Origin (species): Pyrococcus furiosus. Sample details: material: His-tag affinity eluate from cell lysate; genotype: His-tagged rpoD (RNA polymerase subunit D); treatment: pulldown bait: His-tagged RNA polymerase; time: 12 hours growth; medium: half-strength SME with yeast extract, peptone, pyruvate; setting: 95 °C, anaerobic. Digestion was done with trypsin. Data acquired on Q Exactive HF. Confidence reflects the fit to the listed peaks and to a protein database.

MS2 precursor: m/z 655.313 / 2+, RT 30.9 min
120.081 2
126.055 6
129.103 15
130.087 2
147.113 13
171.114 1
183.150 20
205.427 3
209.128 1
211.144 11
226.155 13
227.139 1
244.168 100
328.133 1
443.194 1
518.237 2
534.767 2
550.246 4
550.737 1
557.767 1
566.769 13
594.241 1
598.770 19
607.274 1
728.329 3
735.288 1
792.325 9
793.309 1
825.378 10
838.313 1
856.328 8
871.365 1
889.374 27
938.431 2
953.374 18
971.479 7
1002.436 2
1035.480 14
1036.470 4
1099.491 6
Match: IPPTM[Oxidation]FTM[Oxidation]DPK - almost certain
Mods: oxidation on M5 and oxidation on M8 | Cleavages seen: 6 of 10 | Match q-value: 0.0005 | Source protein: DNA-directed RNA polymerase subunit Rpo7 (rpo7, Q8U439) | Position in protein: 13-23 | Organism: Pyrococcus furiosus | Measured neutral mass: 1308.611 Da
What each peak is: 147.11 y1 | 244.17 y2 | 607.27 y5 | 1002.44 y8 | 1099.49 y9 | 550.25 y9++ | 598.77 y10++ | 211.14 b2 | 129.10 y1-H2O | 130.09 y1-NH3 | 226.16 y2-H2O | 227.14 y2-NH3 | 938.43 y8-CH4SO | 1035.48 y9-CH4SO | 566.77 y10-CH4SO++ | 183.15 a2 | 443.19 int PPTM[Oxidation] | 120.08 immonium F